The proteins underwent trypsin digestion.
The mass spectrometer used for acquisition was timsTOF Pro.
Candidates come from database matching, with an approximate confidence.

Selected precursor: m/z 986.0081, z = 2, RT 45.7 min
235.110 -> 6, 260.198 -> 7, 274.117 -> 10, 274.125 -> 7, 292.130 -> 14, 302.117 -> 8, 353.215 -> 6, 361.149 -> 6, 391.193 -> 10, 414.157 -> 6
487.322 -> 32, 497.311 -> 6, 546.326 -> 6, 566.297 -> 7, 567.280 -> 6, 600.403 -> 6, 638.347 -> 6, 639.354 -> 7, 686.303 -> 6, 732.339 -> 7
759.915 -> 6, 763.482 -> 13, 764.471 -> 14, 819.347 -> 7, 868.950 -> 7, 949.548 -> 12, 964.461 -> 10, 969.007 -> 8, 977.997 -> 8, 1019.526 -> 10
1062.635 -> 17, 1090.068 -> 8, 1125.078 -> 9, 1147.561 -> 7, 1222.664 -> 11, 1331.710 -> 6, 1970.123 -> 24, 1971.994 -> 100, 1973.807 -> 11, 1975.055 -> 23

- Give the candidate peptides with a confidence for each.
  YAGLSQEC[Carbamidomethyl]LWYIGGIIK - 99%

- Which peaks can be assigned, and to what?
  235.11 -> b2, 260.20 -> y2, 274.12 -> b3-H2O, 292.13 -> b3, 487.32 -> y5, 600.40 -> y6, 763.48 -> y7, 868.95 -> y15^2, 949.55 -> y8, 1062.64 -> y9, 1222.66 -> y10